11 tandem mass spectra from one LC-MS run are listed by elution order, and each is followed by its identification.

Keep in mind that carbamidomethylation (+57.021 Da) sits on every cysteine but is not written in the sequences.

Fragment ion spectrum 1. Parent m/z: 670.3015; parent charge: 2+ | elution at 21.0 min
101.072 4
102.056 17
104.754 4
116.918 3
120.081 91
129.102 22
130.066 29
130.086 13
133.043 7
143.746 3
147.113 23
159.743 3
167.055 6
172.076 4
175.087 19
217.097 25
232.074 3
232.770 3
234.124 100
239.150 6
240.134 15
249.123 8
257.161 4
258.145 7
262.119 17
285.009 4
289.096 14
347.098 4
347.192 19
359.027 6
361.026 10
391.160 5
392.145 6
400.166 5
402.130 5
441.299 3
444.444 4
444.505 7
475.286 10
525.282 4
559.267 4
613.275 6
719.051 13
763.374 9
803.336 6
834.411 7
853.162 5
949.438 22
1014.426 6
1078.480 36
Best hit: NFEDACQKAEK
Confidence in the match: near certain
Theoretical neutral mass: 1338.5874 Da
Fragment annotation: 101.072 [imm. Q] | 102.056 [imm. E] | 120.081 [imm. F] | 129.102 [y1-H2O] | 130.086 [y1-NH3] | 133.043 [imm. C(cam)] | 147.113 [y1] | 232.074 [AC internal] | 234.124 [a2] | 257.161 [QK internal] | 258.145 [y2-H2O] | 262.119 [b2] | 289.096 [CQ internal] | 347.192 [y3] | 391.160 [b3] | 392.145 [FED internal] | 475.286 [y4] | 613.275 [y10++] | 763.374 [y6] | 834.411 [y7] | 949.438 [y8] | 1078.480 [y9]

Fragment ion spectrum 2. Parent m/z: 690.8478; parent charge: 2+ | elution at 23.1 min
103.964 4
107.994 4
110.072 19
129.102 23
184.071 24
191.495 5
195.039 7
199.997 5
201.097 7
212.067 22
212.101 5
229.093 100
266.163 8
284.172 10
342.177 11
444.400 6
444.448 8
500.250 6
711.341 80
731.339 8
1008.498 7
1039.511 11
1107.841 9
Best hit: NNITAGVPNSEHK
Confidence in the match: very likely
Theoretical neutral mass: 1379.6793 Da
Fragment annotation: 110.072 [imm. H] | 129.102 [y1-H2O] | 201.097 [a2] | 212.067 [b2-NH3] | 212.101 [PN internal] | 229.093 [b2] | 266.163 [y2-H2O] | 284.172 [y2] | 342.177 [b3] | 500.250 [y4] | 711.341 [y6] | 1039.511 [y10]

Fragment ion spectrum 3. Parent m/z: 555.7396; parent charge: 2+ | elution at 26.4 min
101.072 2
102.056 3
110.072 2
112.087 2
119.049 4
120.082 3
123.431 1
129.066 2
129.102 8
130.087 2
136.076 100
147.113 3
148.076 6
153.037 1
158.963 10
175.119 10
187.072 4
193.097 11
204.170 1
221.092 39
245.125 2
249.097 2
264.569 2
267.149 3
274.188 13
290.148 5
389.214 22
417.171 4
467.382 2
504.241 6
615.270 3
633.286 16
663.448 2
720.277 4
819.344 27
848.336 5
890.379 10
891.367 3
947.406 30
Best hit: YGAGEEDDRV
Confidence in the match: near certain
Theoretical neutral mass: 1109.4625 Da
Fragment annotation: 101.072 [GA-CO internal] | 102.056 [imm. E] | 112.087 [imm. R-NH3] | 129.066 [GA internal] | 136.076 [imm. Y] | 187.072 [GE internal] | 193.097 [a2] | 221.092 [b2] | 274.188 [y2] | 389.214 [y3] | 504.241 [y4] | 615.270 [y5-H2O] | 633.286 [y5] | 819.344 [y7] | 890.379 [y8] | 947.406 [y9]

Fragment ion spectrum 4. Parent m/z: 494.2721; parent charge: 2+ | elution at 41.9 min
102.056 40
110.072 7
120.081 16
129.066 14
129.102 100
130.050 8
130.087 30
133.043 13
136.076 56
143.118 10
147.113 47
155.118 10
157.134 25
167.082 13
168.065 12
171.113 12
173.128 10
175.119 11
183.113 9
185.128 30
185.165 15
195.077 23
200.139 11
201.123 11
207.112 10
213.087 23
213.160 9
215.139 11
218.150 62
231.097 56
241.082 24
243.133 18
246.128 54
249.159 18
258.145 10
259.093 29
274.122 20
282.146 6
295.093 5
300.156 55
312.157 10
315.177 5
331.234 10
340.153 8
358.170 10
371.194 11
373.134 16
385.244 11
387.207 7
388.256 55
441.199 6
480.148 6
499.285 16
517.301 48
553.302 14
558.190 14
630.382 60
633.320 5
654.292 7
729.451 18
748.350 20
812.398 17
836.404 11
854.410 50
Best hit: EEVLEGLAK
Confidence in the match: near certain
Theoretical neutral mass: 986.5284 Da
Fragment annotation: 102.056 [a1] | 129.102 [y1-H2O] | 130.087 [y1-NH3] | 147.113 [y1] | 200.139 [y2-H2O] | 201.123 [y2-NH3] | 218.150 [y2] | 231.097 [a2] | 241.082 [b2-H2O] | 259.093 [b2] | 282.146 [LEG-H2O internal] | 300.156 [LEG internal] | 331.234 [y3] | 340.153 [b3-H2O] | 371.194 [EGLA internal] | 388.256 [y4] | 499.285 [y5-H2O] | 517.301 [y5] | 630.382 [y6] | 729.451 [y7]

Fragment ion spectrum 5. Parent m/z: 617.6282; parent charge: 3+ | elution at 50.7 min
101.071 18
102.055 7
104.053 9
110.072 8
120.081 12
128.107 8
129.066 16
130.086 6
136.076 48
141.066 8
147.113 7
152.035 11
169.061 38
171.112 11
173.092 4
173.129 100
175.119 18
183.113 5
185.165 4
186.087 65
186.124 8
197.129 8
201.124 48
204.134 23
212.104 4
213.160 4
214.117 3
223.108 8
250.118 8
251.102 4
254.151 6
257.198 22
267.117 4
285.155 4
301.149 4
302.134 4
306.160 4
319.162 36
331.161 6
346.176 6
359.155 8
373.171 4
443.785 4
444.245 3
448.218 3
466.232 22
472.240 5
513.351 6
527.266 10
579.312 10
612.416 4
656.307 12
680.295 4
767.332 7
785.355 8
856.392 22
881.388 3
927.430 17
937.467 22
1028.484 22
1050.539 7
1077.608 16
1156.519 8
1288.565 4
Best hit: TVLSYMQTAAEEGTGHR
Confidence in the match: near certain
Theoretical neutral mass: 1849.8629 Da
Fragment annotation: 101.071 [imm. Q] | 102.055 [imm. E] | 104.053 [imm. M] | 110.072 [imm. H] | 136.076 [imm. Y] | 173.092 [TA internal] | 173.129 [a2] | 175.119 [y1] | 183.113 [b2-H2O] | 185.165 [VL-CO internal] | 201.124 [b2] | 213.160 [VL internal] | 223.108 [SY-CO internal] | 251.102 [SY internal] | 301.149 [QTA internal] | 373.171 [TAAE internal] | 527.266 [y5] | 656.307 [y6] | 785.355 [y7] | 856.392 [y8] | 927.430 [y9] | 1028.484 [y10]
Likely also present: IGNVNYLGSGTYVKIPR (3+), giving 171.112 [b2] | 285.155 [b3] | 513.351 [y4] | 612.416 [y5] | 1077.608 [y10]

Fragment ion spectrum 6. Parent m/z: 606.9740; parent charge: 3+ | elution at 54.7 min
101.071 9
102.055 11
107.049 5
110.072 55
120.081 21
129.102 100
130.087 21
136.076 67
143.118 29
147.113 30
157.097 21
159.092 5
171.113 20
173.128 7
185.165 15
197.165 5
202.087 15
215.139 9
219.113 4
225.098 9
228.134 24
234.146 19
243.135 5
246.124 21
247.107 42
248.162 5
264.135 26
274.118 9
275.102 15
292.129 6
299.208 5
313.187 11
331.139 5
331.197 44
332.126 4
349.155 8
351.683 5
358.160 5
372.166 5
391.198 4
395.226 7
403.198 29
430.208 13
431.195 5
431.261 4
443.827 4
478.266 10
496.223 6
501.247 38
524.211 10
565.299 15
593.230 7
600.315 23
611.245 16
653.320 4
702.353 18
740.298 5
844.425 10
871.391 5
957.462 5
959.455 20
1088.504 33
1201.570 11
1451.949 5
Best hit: QYGVAVIEDAAHSFPSK
Confidence in the match: near certain
Theoretical neutral mass: 1817.8948 Da
Fragment annotation: 101.071 [a1] | 102.055 [imm. E] | 110.072 [imm. H] | 120.081 [imm. F] | 129.102 [y1-H2O] | 130.087 [y1-NH3] | 136.076 [imm. Y] | 143.118 [VA-CO internal] | 147.113 [y1] | 157.097 [y3-H2O++] | 171.113 [VA internal] | 215.139 [IE-CO internal] | 225.098 [HS internal] | 228.134 [GVA internal] | 234.146 [y2] | 243.135 [IE internal] | 264.135 [a2] | 274.118 [b2-H2O] | 275.102 [b2-NH3] | 292.129 [b2] | 313.187 [y3-H2O] | 331.139 [b3-H2O] | 331.197 [y3] | 332.126 [b3-NH3] | 349.155 [b3] | 351.683 [y6++] | 358.160 [IED internal] | 372.166 [HSF internal] | 391.198 [YGVA internal] | 430.208 [b4-H2O] | 431.195 [b4-NH3] | 478.266 [y4] | 501.247 [b5-H2O] | 565.299 [y5] | 600.315 [b6-H2O] | 702.353 [y6] | 844.425 [y8] | 957.462 [b9-H2O] | 959.455 [y9] | 1088.504 [y10] | 1201.570 [y11]

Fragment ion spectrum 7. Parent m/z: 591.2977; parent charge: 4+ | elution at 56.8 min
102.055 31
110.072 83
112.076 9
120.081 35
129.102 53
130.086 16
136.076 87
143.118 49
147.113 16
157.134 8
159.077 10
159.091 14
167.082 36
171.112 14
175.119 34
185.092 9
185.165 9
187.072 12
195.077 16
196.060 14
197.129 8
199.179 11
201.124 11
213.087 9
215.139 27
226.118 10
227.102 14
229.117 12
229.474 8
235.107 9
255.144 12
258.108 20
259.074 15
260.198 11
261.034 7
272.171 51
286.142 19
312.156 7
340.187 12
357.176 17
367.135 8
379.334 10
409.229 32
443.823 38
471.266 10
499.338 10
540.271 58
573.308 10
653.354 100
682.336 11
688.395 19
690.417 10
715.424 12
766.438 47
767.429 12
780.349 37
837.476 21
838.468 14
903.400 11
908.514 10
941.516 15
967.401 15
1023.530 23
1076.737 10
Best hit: EM[+15.9949]TQLHDNIAGLDAAILMHPR
Confidence in the match: very likely
Theoretical neutral mass: 2361.1569 Da
Fragment annotation: 102.055 [a1] | 110.072 [imm. H] | 175.119 [y1] | 213.087 [b2-CH4SO] | 255.144 [y2-NH3] | 258.108 [DAA internal] | 259.074 [b2-H2O] | 272.171 [y2] | 286.142 [GLD internal] | 357.176 [AGLD internal] | 367.135 [HDN internal] | 409.229 [y3] | 540.271 [y4] | 653.354 [y5] | 766.438 [y6] | 837.476 [y7] | 908.514 [y8] | 967.401 [b8-H2O] | 1023.530 [y9]

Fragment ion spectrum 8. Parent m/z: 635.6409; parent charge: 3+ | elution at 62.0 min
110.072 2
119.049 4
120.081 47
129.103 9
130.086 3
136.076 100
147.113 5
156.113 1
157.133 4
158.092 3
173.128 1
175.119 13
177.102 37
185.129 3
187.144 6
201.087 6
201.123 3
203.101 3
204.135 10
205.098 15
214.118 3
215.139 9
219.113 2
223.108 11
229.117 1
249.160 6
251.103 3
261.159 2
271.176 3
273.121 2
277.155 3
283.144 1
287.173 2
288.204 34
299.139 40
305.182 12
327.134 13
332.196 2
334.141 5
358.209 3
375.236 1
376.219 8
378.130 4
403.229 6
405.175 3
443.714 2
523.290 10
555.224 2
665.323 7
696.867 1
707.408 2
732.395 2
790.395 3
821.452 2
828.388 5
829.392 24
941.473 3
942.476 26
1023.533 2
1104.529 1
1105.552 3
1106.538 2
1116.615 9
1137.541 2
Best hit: GFEALSYNDSNALFATGK
Confidence in the match: near certain
Theoretical neutral mass: 1903.8952 Da
Fragment annotation: 120.081 [imm. F] | 129.103 [y1-H2O] | 130.086 [y1-NH3] | 136.076 [imm. Y] | 147.113 [y1] | 157.133 [AL-CO internal] | 173.128 [LS-CO internal] | 177.102 [a2] | 185.129 [AL internal] | 201.087 [EA internal] | 201.123 [LS internal] | 204.135 [y2] | 205.098 [b2] | 219.113 [FA internal] | 223.108 [SY-CO internal] | 251.103 [SY internal] | 261.159 [LF internal] | 273.121 [SNA internal] | 287.173 [y3-H2O] | 305.182 [y3] | 332.196 [ALF internal] | 334.141 [b3] | 358.209 [y4-H2O] | 376.219 [y4] | 405.175 [b4] | 523.290 [y5] | 707.408 [y7] | 821.452 [y8]
Likely also present: YYIYFDDLR (2+), giving 175.119 [y1] | 288.204 [y2] | 327.134 [b2] | 403.229 [y3] | 665.323 [y5] | 828.388 [y6] | 941.473 [y7]

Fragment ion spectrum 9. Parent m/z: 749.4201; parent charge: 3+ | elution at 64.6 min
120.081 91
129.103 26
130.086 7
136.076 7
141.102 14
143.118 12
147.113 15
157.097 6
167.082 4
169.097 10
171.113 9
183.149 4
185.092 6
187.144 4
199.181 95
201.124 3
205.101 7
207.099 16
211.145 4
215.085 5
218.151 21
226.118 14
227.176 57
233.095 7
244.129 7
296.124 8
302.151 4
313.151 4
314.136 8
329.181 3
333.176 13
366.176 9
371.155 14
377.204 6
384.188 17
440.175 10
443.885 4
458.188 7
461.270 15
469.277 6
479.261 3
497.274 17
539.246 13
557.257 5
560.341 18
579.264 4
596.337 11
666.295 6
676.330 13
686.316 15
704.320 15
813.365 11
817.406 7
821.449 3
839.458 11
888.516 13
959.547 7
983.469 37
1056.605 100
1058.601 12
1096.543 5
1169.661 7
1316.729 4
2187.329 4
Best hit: IIFPSEGSVFLPAGSAIVKDAK
Confidence in the match: very likely
Theoretical neutral mass: 2245.2358 Da
Fragment annotation: 120.081 [imm. F] | 129.103 [y1-H2O] | 130.086 [y1-NH3] | 141.102 [PA-CO internal] | 147.113 [y1] | 157.097 [PS-CO internal] | 167.082 [PS-H2O internal] | 169.097 [PA internal] | 183.149 [LP-CO internal] | 185.092 [PS internal] | 199.181 [a2] | 201.124 [y2-NH3] | 211.145 [LP internal] | 218.151 [y2] | 226.118 [PAG internal] | 227.176 [b2] | 244.129 [KD internal] | 296.124 [PSE-H2O internal] | 313.151 [PAGS internal] | 314.136 [PSE internal] | 329.181 [GSAI internal] | 333.176 [y3] | 371.155 [PSEG internal] | 384.188 [PAGSA internal] | 458.188 [PSEGS internal] | 461.270 [y4] | 497.274 [PAGSAI internal] | 557.257 [PSEGSV internal] | 560.341 [y5] | 888.516 [y9] | 959.547 [y10] | 1056.605 [y11]
Likely also present: GLMTIGLFSSDTEK (2+), giving 171.113 [b2] | 302.151 [b3] | 377.204 [y3] | 579.264 [y5] | 666.295 [y6] | 813.365 [y7] | 983.469 [y9]

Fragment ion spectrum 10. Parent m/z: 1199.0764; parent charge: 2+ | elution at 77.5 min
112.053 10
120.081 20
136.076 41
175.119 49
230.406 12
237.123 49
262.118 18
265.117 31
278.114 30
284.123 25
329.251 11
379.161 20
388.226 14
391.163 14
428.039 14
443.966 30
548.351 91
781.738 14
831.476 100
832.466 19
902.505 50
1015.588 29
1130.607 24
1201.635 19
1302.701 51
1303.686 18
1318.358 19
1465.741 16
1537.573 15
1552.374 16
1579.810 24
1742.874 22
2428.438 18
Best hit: TYNFEYNYTADLAPADIIFR
Confidence in the match: near certain
Theoretical neutral mass: 2396.1325 Da
Fragment annotation: 120.081 [imm. F] | 136.076 [imm. Y] | 175.119 [y1] | 237.123 [a2] | 262.118 [NF internal] | 265.117 [b2] | 278.114 [YN internal] | 284.123 [PAD internal] | 379.161 [b3] | 391.163 [NFE internal] | 548.351 [y4] | 831.476 [y7] | 902.505 [y8] | 1015.588 [y9] | 1130.607 [y10] | 1201.635 [y11] | 1302.701 [y12] | 1465.741 [y13] | 1579.810 [y14] | 1742.874 [y15]

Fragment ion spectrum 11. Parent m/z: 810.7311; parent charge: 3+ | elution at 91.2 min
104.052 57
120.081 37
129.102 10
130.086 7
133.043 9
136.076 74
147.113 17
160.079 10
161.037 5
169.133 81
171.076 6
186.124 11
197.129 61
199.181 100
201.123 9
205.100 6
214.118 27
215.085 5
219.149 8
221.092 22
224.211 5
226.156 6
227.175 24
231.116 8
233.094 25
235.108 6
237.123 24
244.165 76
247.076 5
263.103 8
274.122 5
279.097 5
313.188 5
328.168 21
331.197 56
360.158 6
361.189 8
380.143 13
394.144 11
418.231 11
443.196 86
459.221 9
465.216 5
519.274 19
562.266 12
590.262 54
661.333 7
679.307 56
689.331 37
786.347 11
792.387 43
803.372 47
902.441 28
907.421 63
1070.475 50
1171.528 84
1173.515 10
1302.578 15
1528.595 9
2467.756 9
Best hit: LLPVMDFVNVMTYDLCTSSPK
Confidence in the match: near certain
Theoretical neutral mass: 2429.1681 Da
Fragment annotation: 104.052 [imm. M] | 120.081 [imm. F] | 129.102 [y1-H2O] | 130.086 [y1-NH3] | 133.043 [imm. C(cam)] | 136.076 [imm. Y] | 147.113 [y1] | 169.133 [PV-CO internal] | 186.124 [VN-CO internal] | 197.129 [PV internal] | 199.181 [a2] | 205.100 [MT-CO internal] | 214.118 [VN internal] | 215.085 [MT-H2O internal] | 226.156 [y2-H2O] | 227.175 [b2] | 231.116 [VM internal] | 233.094 [MT internal] | 235.108 [DF-CO internal] | 244.165 [y2] | 247.076 [MD internal] | 263.103 [DF internal] | 274.122 [LC internal] | 279.097 [YD internal] | 313.188 [y3-H2O] | 328.168 [PVM internal] | 331.197 [y3] | 361.189 [FVN internal] | 380.143 [TYD internal] | 394.144 [MDF internal] | 418.231 [y4] | 443.196 [PVMD internal] | 519.274 [y5] | 590.262 [PVMDF internal] | 679.307 [y6] | 689.331 [PVMDFV internal] | 792.387 [y7] | 907.421 [y8] | 1070.475 [y9] | 1171.528 [y10] | 1302.578 [y11]

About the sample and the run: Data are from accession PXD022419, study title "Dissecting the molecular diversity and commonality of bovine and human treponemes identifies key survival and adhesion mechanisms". Recorded for this sample: material: cell pellet. The digesting enzyme was trypsin. Acquired on Q Exactive.